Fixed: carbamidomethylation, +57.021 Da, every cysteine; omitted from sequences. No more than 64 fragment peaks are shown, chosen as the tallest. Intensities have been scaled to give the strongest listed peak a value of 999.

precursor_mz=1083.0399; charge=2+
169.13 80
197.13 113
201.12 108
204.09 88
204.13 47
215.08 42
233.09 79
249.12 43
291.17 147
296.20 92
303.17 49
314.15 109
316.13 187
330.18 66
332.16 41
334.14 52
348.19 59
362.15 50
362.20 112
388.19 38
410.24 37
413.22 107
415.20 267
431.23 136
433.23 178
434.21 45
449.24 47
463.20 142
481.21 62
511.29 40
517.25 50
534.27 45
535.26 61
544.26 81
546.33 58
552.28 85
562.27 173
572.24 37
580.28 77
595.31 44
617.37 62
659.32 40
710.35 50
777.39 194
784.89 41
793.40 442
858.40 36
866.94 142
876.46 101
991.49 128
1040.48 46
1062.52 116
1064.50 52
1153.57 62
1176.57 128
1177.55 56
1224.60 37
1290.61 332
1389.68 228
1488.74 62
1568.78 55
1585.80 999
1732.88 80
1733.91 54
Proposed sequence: VTMTFPVVNNADVCAIAASGK (99%)
Calculated mass: 2164.0657 Da
Source protein: 6-phosphogluconolactonase (PSYICH_LOCUS2358, A0A9P0G4B4)
Taxon: Psylliodes chrysocephalus
Precursor neutral mass: 2164.065 Da
Residues whose order the peaks leave open: V1-T2, I16-A17, G20-K21
Fragment assignments: int(PV-28) at 169.13, int(PV) at 197.13, b2 at 201.12, y2 at 204.13, int(TM-18) at 215.08, int(TM) at 233.09, int(TF) at 249.12, y3 at 291.17, int(PVV) at 296.20, b3-18 at 314.15, int(TMT-18) at 316.13, b3 at 332.16, int(TMT) at 334.14, y4 at 362.20, int(PVVN) at 410.24, b4-18 at 415.20, int(TMTF) at 481.21, y6 at 546.33, a5 at 552.28, b5-18 at 562.27, b5 at 580.28, y7 at 617.37, b6-18 at 659.32, y8 at 777.39, y16-17^2 at 784.89, y16^2 at 793.40, y17^2 at 866.94, y9 at 876.46, y10 at 991.49, y11 at 1062.52, y12 at 1176.57, y13 at 1290.61, y14 at 1389.68, y15 at 1488.74, y16-17 at 1568.78, y16 at 1585.80, y17 at 1732.88

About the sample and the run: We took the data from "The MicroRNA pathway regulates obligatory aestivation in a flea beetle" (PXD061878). Species of origin: Psylliodes chrysocephalus. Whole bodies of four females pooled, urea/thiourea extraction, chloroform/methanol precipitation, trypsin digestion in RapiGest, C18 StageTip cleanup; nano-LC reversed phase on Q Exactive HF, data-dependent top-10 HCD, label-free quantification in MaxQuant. Sample details: material: whole body, adult females (pool of 4). The protease used was trypsin. MS2 fragmentation method: HCD.